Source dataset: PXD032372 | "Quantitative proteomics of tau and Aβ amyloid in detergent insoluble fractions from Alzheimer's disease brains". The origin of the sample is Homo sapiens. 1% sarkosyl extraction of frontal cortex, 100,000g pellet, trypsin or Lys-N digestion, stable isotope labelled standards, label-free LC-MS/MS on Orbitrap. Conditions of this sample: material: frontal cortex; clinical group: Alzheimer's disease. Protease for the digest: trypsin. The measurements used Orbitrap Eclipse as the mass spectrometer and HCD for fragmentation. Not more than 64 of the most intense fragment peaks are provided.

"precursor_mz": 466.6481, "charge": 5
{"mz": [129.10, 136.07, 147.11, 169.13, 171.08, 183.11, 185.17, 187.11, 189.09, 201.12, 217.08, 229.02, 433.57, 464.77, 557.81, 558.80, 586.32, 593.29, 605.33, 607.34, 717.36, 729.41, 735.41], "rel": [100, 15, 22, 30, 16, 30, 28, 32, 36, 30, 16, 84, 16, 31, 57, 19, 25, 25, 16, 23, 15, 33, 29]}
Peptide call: SEEVATKEELVADAKVEKPEK (90%)
Mods: none
Calculated mass: 2328.2060 Da
Error: -0.8 ppm
Backbone bonds with an ion: 8 of 20
Source protein: Neurofilament medium polypeptide (NEFM, P07197)
Residues: 592-612
Precursor neutral mass: 2328.204 Da
Ion assignments: 129.10 -> y1-H2O, 147.11 -> y1, 187.11 -> y3++, 189.09 -> a2, 217.08 -> b2, 464.77 -> y8++, 557.81 -> y10++, 605.33 -> y16+++, 607.34 -> y11++, 729.41 -> y6